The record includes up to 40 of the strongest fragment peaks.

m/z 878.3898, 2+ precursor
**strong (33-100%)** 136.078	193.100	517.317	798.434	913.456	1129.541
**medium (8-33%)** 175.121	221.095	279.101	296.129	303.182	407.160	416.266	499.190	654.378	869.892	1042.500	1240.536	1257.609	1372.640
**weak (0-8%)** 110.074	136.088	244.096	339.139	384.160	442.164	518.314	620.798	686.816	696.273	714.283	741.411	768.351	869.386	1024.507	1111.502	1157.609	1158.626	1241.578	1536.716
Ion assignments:
- 175.121: y1 +R
- 303.182: y2 +Q
- 416.266: y3 +L
- 517.317: y4 +T
- 654.378: y5 +H
- 741.411: y6 +S
- 798.434: y7 +G
- 913.456: y8 +D
- 1042.500: y9 +E
- 1129.541: y10 +S
- 1257.609: y11 +Q
- 1372.640: y12 +N[Deamidated]
- 686.816: y12 2+
- 768.351: y13 2+ +Y
- 221.095: b2 +GY
- 384.160: b3 +Y
- 499.190: b4 +N[Deamidated]
- 714.283: b6 +QS
- 696.273: b6-H2O
- 193.100: a2
- 869.386: parent-H2O 2+
- 244.096: int N[Deamidated]Q
- 279.101: int YN[Deamidated]
- 407.160: int YN[Deamidated]Q
- 110.074: imm(H)
- 136.078: imm(Y)
Top hit: GYYN[Deamidated]QSEDGSHTLQR (secure, 99%)
Modified residues: deamidation on N4; Molecular formula: C73H106N22O29; Share of listed intensity explained: 89%; Backbone bonds with an ion: 13 of 14; Protein: HLA class I histocompatibility antigen, C alpha chain (HLA-C, P10321); Location: 107-121; Measured neutral mass: 1754.765 Da

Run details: Derived from Homo sapiens. Digestion was done with trypsin. Fragmentation technique: HCD.